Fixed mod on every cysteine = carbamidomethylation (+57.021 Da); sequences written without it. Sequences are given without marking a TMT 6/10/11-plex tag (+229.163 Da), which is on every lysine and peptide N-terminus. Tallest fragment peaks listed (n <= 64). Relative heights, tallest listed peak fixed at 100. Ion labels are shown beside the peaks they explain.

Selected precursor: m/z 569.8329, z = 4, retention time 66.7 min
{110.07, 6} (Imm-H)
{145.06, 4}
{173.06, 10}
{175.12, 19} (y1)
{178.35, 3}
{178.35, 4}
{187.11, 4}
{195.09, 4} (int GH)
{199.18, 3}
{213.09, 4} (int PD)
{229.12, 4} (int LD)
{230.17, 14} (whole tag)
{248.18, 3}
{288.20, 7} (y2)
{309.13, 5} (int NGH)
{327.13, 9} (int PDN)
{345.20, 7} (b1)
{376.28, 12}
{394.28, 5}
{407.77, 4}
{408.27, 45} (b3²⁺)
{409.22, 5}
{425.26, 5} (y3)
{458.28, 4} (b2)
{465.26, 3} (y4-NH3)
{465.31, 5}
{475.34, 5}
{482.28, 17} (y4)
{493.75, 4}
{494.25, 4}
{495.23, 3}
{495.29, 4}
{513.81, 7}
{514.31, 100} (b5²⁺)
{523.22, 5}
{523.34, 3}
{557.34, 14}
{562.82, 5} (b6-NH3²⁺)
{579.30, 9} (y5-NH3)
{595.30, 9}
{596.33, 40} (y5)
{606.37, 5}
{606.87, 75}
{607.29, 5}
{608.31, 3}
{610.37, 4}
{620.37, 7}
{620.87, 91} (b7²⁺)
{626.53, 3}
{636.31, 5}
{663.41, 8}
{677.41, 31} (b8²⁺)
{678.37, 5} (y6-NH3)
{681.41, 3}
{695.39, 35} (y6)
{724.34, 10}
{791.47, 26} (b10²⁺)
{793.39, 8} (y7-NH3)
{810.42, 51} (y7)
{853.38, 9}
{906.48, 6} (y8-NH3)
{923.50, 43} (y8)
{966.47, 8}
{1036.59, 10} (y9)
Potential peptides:
1. DIKPDNVLLDVNGHIR: very high, 99%
Chemical formula: C95[13C]8H172N26[15N]2O29
Precursor mass error: -1.3 ppm
Share of listed intensity explained: 70%
Observed mass: 2275.302 Da
Order not shown by the fragments: P4-D5, N6-V7

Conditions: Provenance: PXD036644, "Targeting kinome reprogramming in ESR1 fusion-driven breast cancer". Organisms in this study: Homo sapiens and Mus musculus. Recorded for this sample: material: patient-derived xenograft tumor; clinical group: ER-positive breast cancer; fraction: 04. Enzyme: trypsin. Spectra were recorded on LTQ Orbitrap using HCD fragmentation.